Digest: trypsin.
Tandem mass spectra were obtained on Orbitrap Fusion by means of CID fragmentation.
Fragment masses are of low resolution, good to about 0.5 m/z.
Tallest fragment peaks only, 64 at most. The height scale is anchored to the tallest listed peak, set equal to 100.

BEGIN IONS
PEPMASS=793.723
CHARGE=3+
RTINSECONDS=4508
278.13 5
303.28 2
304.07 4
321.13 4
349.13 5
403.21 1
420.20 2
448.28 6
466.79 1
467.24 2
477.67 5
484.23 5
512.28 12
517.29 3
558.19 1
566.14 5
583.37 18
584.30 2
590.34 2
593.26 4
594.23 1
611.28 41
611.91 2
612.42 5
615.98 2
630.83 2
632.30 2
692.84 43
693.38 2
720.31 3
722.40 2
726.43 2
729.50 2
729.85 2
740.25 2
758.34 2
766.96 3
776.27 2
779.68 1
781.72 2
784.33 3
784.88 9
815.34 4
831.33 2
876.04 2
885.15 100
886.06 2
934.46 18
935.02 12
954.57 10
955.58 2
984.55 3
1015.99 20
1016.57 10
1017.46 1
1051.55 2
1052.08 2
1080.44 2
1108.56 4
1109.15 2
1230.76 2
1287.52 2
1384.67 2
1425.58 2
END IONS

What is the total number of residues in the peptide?
Residue count: 21.

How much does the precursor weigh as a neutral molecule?
The value is 2378.147 Da, the product of (m/z − 1.00728) and 3.

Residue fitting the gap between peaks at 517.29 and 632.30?
Measured gap 115.01 versus residue mass 115.03: a match to aspartate (D).

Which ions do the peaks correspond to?
303.28 -> y2 +RK | 517.29 -> y4 +VD | 632.30 -> y5 +D | 954.57 -> y8 +PKP | 885.15 -> y15++ | 934.46 -> y16++ +V | 1015.99 -> y17++ +Y | 278.13 -> b3 +YGG | 349.13 -> b4 +A | 512.28 -> b5 +Y | 611.28 -> b6 +V | 593.26 -> b6-H2O | 321.13 -> a4 | 484.23 -> a5 | 583.37 -> a6 | 594.23 -> b6-H2O 13C | 955.58 -> y8 13C

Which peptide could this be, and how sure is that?
YGGAYVPIDLC[+57.0215]TDPKPDVDRK
How sure: almost certain

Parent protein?
Ubiquinol-cytochrome C reductase hinge domain-containing protein (AB1Y20_020335, A0AB34JTB6), residues 6 to 26.

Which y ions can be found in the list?
y2, y4, y5, y8, y15, y16 and y17.

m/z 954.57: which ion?
Peak m/z 954.57 -> y8: the last 8 residues (PKPDVDRK), charge 1+.